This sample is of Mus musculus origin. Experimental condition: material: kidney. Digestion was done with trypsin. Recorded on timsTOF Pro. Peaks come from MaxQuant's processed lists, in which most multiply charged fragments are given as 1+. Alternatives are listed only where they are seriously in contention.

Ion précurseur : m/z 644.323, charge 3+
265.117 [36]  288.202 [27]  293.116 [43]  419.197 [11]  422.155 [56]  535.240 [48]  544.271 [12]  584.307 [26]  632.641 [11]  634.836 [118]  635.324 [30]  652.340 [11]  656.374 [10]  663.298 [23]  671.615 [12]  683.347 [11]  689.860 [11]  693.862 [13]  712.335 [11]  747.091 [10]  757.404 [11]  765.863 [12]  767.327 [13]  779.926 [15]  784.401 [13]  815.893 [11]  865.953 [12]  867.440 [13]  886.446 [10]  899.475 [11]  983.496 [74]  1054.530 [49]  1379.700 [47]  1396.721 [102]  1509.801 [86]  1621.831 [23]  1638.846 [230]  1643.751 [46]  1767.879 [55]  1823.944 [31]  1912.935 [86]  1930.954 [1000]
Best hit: YEELQTLAGK(+86.04)HGDDLR (90%)
Theoretical neutral mass: 1929.9432 Da
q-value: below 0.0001
From protein: Keratin, type II cytoskeletal 8 (Krt8, P11679)
Observed mass: 1929.947 Da
Order not fixed by the main ion series: G9-K10, H11-D14, L15-R16
Peak assignments:
265.12  a_2
288.20  y_2
293.12  b_2
422.16  b_3
535.24  b_4
584.31  y_10^2
634.84  y_11^2
663.30  b_5
689.86  y_12-H2O^2
712.34  y_6
983.50  y_8
1054.53  y_9
1379.70  y_12-NH3
1396.72  y_12
1509.80  y_13
1621.83  y_14-NH3
1638.85  y_14
1643.75  b_14
1767.88  y_15
1930.95  precursor